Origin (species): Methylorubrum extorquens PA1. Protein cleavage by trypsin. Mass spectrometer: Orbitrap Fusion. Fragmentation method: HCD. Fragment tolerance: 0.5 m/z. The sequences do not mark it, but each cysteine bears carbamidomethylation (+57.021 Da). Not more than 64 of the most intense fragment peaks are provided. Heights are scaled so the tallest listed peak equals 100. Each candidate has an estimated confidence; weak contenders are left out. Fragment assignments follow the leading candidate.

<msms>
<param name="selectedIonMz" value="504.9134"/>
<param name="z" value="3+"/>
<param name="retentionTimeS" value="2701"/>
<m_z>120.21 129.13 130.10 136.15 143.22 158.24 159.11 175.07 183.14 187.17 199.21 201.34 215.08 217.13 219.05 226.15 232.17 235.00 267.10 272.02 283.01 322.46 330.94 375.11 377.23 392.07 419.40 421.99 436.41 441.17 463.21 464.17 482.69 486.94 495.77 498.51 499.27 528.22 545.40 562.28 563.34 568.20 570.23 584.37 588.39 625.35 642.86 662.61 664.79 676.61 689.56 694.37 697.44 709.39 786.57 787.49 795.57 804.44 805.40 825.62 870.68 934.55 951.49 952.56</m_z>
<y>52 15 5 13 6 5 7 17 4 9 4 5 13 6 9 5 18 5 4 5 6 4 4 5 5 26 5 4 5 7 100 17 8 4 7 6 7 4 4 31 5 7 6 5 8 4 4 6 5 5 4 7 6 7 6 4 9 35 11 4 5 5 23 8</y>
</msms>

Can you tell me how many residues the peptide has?
Its length is 13 residues.

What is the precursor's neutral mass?
From (m/z − 1.00728) × 3 we get 1511.718 Da.

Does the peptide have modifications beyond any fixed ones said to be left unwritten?
Modifications to report: none.

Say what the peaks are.
immonium F (120.21), y_1 (175.07), y_2-NH3 (215.08), b_2 (226.15), y_2 (232.17), y_3 (392.07), b_4 (441.17), y_4 (463.21), y_4 isotope (464.17), y_5 (562.28), y_5 isotope (563.34), b_5 (588.39), y_6 (709.39), b_7 (804.44), b_7 isotope (805.40), b_8 (951.49), b_8 isotope (952.56)

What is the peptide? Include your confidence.
KPNTFTDFVACGR
Assignment confidence: 0.99

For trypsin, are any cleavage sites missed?
No site was missed.

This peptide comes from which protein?
S9 family peptidase (KEC54_02070, A0AAX3WHZ9), residues 532 to 544; it is shared, with other genes numbering 1.

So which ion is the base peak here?
mz=463.21; ion=y_4; description=the last 4 residues (ACGR), charge 1+

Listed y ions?
y1, y2, y3, y4, y5 and y6.